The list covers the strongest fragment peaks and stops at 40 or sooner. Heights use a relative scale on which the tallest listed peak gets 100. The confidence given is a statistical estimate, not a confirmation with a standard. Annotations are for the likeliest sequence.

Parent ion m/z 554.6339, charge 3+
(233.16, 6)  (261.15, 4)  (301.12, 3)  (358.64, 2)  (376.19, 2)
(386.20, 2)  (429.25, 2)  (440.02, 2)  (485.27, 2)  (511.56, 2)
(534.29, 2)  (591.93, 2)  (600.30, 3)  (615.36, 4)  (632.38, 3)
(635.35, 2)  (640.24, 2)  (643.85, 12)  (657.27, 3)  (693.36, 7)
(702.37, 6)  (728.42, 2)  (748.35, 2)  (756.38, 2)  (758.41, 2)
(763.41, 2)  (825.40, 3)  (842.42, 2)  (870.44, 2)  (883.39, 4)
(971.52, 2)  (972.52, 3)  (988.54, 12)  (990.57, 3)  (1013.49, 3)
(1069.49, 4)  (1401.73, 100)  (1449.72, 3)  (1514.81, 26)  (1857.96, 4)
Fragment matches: 233.16: a2 | 376.19: b3 | 485.27: int(NELK) | 632.38: y5 | 635.35: y11-NH3²⁺ | 643.85: y11²⁺ | 728.42: y6-NH3 | 971.52: y8-NH3 | 988.54: y8 | 1013.49: b9-NH3 | 1401.73: y12 | 1514.81: y13
Peptide: FLDGQINELKDNKK (0.90)
Mods: none
Chemical formula: C73H120N20O24
Precursor mass error: +0.9 ppm
Bond coverage: 5 of 13
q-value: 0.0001
From protein: Septum formation initiator (SAMN05444388_102650, A0A1M5JS50)
Protein positions: 44-57
Residues the ladder does not order: G4-I6, N7-L9, K10-K14

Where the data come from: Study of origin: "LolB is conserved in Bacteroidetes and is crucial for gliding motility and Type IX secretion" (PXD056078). The sample was prepared from Flavobacterium johnsoniae. Outer membrane fractions of Flavobacterium johnsoniae wild type and lolA1 or lolB1 deletion strains grown in rich CYE medium were compared by label-free proteomics. The aim was to see which outer membrane proteins and lipoproteins, especially gliding and Type IX secretion components, depend on LolA1 and LolB1. The proteins had been digested by trypsin. Measurements were performed with timsTOF Pro as the instrument.